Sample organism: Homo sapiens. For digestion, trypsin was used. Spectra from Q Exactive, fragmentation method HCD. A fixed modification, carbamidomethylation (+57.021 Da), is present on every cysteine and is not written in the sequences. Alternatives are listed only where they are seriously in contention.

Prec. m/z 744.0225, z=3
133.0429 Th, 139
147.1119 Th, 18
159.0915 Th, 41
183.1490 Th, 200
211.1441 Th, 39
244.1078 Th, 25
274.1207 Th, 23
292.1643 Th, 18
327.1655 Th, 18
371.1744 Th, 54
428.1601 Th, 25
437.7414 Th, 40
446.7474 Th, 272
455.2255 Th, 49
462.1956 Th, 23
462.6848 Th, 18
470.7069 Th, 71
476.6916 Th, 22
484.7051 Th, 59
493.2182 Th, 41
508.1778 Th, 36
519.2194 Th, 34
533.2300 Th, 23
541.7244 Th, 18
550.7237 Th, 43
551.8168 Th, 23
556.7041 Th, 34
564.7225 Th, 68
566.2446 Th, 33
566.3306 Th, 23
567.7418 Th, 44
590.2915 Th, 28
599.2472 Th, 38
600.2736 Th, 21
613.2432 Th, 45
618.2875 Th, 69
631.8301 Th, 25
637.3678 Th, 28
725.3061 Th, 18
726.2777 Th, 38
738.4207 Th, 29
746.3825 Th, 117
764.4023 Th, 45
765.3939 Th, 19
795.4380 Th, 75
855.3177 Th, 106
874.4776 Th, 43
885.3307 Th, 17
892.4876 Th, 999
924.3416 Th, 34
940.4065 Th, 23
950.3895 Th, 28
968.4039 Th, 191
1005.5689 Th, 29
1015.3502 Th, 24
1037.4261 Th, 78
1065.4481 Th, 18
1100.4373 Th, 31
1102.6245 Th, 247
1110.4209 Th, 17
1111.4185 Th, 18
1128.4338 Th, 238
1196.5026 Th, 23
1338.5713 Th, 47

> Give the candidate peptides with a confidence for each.
1. GWGHQCELCPLPGTAQYKK - confident

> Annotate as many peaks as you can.
133.0429 Imm-C(cam) | 147.1119 y1 | 159.0915 Imm-W | 183.1490 internal PL-CO | 211.1441 internal PL | 244.1078 b2 | 274.1207 internal LC | 292.1643 internal YK | 327.1655 internal PGTA | 371.1744 internal LCP | 428.1601 b7++ | 437.7414 y8-H2O++ | 446.7474 y8++ | 455.2255 internal PGTAQ | 484.7051 b8++ | 551.8168 y10++ | 564.7225 b9++ | 566.2446 b5 | 566.3306 y4 | 613.2432 b10++ | 618.2875 internal PGTAQY | 631.8301 y11++ | 637.3678 y5 | 726.2777 b6 | 738.4207 y6 | 795.4380 y7 | 855.3177 b7 | 874.4776 y8-H2O | 892.4876 y8 | 940.4065 a8 | 950.3895 b8-H2O | 968.4039 b8 | 1005.5689 y9 | 1100.4373 a9 | 1102.6245 y10 | 1110.4209 b9-H2O | 1111.4185 b9-NH3 | 1128.4338 b9 | 1338.5713 b11

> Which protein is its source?
Fibrillin-2 (FBN2, P35556), residues 2417 to 2435.